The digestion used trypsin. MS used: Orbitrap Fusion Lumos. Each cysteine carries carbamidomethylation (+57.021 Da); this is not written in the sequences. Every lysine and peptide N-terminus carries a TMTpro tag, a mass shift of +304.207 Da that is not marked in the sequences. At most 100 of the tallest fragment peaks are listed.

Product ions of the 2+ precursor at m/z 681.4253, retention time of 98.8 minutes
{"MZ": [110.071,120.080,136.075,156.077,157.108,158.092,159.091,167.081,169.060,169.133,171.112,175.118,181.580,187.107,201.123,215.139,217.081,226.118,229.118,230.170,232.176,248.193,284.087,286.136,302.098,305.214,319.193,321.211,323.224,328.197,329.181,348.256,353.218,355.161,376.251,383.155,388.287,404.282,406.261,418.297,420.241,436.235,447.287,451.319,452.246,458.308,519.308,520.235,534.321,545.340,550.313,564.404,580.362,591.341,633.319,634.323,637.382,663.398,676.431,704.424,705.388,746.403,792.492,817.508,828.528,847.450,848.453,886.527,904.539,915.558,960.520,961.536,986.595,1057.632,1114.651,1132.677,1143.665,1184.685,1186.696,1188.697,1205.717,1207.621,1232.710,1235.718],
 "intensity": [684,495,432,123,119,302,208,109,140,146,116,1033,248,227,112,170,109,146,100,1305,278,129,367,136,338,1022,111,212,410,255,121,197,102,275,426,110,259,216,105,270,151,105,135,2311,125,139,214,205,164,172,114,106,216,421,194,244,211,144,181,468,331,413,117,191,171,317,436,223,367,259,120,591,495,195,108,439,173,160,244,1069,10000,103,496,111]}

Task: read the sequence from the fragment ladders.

The precursor appears at m/z 681.4253 with charge 2+; its neutral mass is 1360.836 Da.

y-ion ladder, read starting at the C-terminus, from H2O plus a proton (19.018):
y1 175.118: +156.100 = R
y(n) 458.308: +283.190 = a gap of unknown composition
y(n) 545.340: +87.032 = S
y(n) 828.528: +283.188 = a gap of unknown composition
y(n) 915.558: +87.030 = S
y(n) 986.595: +71.037 = A
Subtracting the last y ion from MH+: 375.25 = A with the terminal +304.21

Starting from a proton (1.007), the b series reads from the N-terminus:
b1 376.251: +375.244 = A with the terminal +304.21
b2 447.287: +71.036 = A
b3 534.321: +87.034 = S
b4 591.341: +57.020 = G
b5 704.424: +113.083 = L/I
b6 817.508: +113.084 = L/I
b7 904.539: +87.031 = S

What the steps support is AASGLLS[283.190 Da]R; they leave the rest open. Read L as L or I.

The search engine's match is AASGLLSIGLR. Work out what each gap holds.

- IGL: calculated 283.190, observed 283.190
Whole peptide: calculated 1360.836 Da, measured 1360.836.

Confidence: confident
Ions assigned:
- 175.118: y1
- 305.214: cleaved tag
- 986.595: y10
- 704.424: b5
- 376.251: b1
- 591.341: b4
- 904.539: b7
- 158.092: y1-NH3
- 915.558: y9
- 328.197: y3-NH3
- 886.527: b7-H2O
- 348.256: a1
- 817.508: b6
- 676.431: a5
- 545.340: y5
- 828.528: y8
- 534.321: b3
- 458.308: y4
- 447.287: b2
- 157.108: y1-H2O